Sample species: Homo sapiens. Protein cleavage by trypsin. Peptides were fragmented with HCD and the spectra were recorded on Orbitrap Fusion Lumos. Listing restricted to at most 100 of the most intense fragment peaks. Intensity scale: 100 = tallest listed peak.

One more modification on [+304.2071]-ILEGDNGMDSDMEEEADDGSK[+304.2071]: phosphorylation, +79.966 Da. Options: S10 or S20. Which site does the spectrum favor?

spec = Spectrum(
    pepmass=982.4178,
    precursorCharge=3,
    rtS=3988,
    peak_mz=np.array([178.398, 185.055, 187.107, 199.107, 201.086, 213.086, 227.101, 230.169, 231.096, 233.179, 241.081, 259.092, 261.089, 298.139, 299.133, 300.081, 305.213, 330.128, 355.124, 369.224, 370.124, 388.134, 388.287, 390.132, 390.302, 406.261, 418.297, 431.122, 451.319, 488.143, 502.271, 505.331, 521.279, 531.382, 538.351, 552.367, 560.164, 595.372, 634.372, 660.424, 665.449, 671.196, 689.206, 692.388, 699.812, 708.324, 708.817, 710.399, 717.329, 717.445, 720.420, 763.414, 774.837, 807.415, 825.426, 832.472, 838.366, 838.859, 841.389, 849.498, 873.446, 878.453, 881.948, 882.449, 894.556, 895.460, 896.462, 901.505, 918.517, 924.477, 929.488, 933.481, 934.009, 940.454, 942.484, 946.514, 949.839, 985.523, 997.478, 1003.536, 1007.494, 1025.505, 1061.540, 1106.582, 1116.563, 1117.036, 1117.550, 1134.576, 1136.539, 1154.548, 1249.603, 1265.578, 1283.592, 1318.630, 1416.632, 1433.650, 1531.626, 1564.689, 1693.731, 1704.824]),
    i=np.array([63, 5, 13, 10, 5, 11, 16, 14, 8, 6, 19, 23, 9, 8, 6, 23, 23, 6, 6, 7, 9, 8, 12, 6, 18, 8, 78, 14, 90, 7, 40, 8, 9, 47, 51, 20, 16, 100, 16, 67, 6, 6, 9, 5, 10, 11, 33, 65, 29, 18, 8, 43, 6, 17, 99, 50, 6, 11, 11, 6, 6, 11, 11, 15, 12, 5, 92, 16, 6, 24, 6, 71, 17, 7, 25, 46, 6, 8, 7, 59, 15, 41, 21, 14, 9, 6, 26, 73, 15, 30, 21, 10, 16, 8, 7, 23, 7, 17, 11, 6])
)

y3 at 595.372, y5 at 825.426 and y6 at 896.462 can be explained by S10 but not by S20. The site turns out to be S10: [+304.2071]-ILEGDNGMDS[+79.9663]DMEEEADDGSK[+304.2071].

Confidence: probable, 90%
Ion assignments:
| m/z | ion |
|---|---|
| 201.086 | int(EA) |
| 231.096 | int(EE-CO) |
| 241.081 | int(EE-H2O) |
| 259.092 | int(EE) |
| 261.089 | int(ME) |
| 305.213 | cleaved tag |
| 330.128 | int(EEA) |
| 370.124 | int(EEE-H2O) |
| 388.134 | int(EEE) |
| 390.132 | int(MEE) |
| 390.302 | a1 |
| 418.297 | b1 |
| 451.319 | y1 |
| 531.382 | b2 |
| 538.351 | y2 |
| 595.372 | y3 |
| 660.424 | b3 |
| 692.388 | y4-H2O |
| 710.399 | y4 |
| 717.445 | b4 |
| 807.415 | y5-H2O |
| 825.426 | y5 |
| 832.472 | b5 |
| 878.453 | y6-H2O |
| 896.462 | y6 |
| 918.517 | a6 |
| 929.488 | b6-NH3 |
| 946.514 | b6 |
| 985.523 | b7-H2O |
| 1003.536 | b7 |
| 1007.494 | y7-H2O |
| 1025.505 | y7 |
| 1106.582 | a8 |
| 1116.563 | b8-H2O |
| 1117.550 | b8-NH3 |
| 1134.576 | b8 |
| 1136.539 | y8-H2O |
| 1154.548 | y8 |
| 1249.603 | b9 |
| 1265.578 | y9-H2O |
| 1283.592 | y9 |
| 1318.630 | b10-H3PO4 |
| 1433.650 | b11-H3PO4 |
| 1531.626 | b11 |
| 1564.689 | b12-H3PO4 |
| 1693.731 | b13-H3PO4 |